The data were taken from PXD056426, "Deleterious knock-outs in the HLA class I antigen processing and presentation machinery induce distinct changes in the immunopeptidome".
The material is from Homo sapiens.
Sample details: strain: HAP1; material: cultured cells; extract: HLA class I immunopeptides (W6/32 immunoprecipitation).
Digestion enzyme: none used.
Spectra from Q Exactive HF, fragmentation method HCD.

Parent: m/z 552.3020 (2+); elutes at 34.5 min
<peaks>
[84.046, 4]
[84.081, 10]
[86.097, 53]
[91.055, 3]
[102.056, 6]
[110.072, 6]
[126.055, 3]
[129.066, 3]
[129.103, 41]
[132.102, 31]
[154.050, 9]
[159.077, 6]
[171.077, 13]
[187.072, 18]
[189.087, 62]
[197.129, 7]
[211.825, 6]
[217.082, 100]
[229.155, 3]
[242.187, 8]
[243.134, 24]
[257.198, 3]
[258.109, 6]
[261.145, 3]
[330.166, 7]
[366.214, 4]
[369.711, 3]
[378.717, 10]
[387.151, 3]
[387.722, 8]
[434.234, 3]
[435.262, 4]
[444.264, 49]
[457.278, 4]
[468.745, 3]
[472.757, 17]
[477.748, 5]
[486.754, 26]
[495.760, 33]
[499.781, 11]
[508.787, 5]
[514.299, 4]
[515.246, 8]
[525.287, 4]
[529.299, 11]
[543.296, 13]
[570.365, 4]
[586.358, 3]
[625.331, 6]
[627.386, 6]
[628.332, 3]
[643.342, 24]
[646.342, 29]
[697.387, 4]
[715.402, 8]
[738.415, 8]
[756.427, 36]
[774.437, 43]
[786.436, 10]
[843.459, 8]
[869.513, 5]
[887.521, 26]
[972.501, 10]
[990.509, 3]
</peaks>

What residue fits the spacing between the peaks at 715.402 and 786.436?
A gap of 71.034 fits alanine (A), residue mass 71.037.

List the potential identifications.
* SEIKKEAGEL (prob. 99%)

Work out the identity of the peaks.
84.046 imm. E-18, 84.081 imm. K-17, 86.097 imm. L/I, 102.056 imm. E, 129.066 internal-AG, 132.102 y1, 159.077 internal-GE-28, 187.072 internal-GE, 189.087 a2, 217.082 b2, 242.187 internal-IK, 243.134 y2-18, 257.198 internal-KK, 258.109 internal-EAG, 261.145 y2, 330.166 b3, 378.717 y7-18^2+, 387.151 internal-EAGE, 387.722 y7^2+, 435.262 y8-18^2+, 444.264 y8^2+, 457.278 internal-KKEA, 477.748 b9-18^2+, 486.754 b9^2+, 499.781 y9-18^2+, 508.787 y9^2+, 543.296 precursor-18^2+, 586.358 b5, 628.332 y6-18, 646.342 y6, 697.387 b6-18, 715.402 b6, 756.427 y7-18, 774.437 y7, 786.436 b7, 843.459 b8, 869.513 y8-18, 887.521 y8, 972.501 b9

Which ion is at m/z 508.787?
The peak at m/z 508.787 is assigned to y9^2+, which represents the last 9 residues (EIKKEAGEL), charge 2+.

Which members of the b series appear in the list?
b2, b3, b5, b6, b7, b8 and b9.

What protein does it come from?
Coatomer subunit beta (COPB1, P53618), residues 491 to 500.